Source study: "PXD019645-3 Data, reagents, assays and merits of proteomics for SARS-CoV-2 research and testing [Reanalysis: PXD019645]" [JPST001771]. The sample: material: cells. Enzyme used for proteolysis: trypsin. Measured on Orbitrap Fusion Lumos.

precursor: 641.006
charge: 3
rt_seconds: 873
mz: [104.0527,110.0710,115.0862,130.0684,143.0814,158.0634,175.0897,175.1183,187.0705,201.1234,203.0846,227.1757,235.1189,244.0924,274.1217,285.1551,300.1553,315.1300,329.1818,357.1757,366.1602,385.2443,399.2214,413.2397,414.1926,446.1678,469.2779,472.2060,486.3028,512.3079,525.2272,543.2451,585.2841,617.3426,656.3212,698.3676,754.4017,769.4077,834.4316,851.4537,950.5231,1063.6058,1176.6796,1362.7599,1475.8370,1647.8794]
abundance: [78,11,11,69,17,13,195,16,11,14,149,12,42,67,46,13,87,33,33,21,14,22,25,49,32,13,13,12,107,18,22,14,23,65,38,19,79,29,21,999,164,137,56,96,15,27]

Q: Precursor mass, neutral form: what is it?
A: 1919.996 Da, the result of (m/z minus 1.00728) times 3.

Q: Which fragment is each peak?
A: 104.0527 imm. M; 110.0710 imm. H; 115.0862 int. AA-CO; 143.0814 int. AA; 175.0897 a2; 175.1183 y1; 187.0705 int. GE; 203.0846 b2; 227.1757 int. LL; 235.1189 int. PH; 244.0924 int. AGD; 274.1217 b3; 300.1553 int. IGE; 315.1300 int. AAGD; 357.1757 int. AGDI; 366.1602 int. PHM; 413.2397 int. IGEL; 446.1678 b5; 469.2779 y4-NH3; 486.3028 y4; 617.3426 y5; 754.4017 y6; 834.4316 y7-NH3; 851.4537 y7; 950.5231 y8; 1063.6058 y9; 1176.6796 y10; 1362.7599 y12; 1475.8370 y13; 1647.8794 y15

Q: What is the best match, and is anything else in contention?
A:
1. MAAGDIGELLVPHMPTIR | almost certain

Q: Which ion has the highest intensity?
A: You are looking at y7 at m/z 851.4537, which corresponds to the last 7 residues (PHMPTIR), charge 1+.

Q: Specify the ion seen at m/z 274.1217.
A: Peak m/z 274.1217 -> b3: the first 3 residues (MAA), charge 1+.

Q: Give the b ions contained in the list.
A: b2, b3 and b5.

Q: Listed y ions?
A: y1, y4, y5, y6, y7, y8, y9, y10, y12, y13 and y15.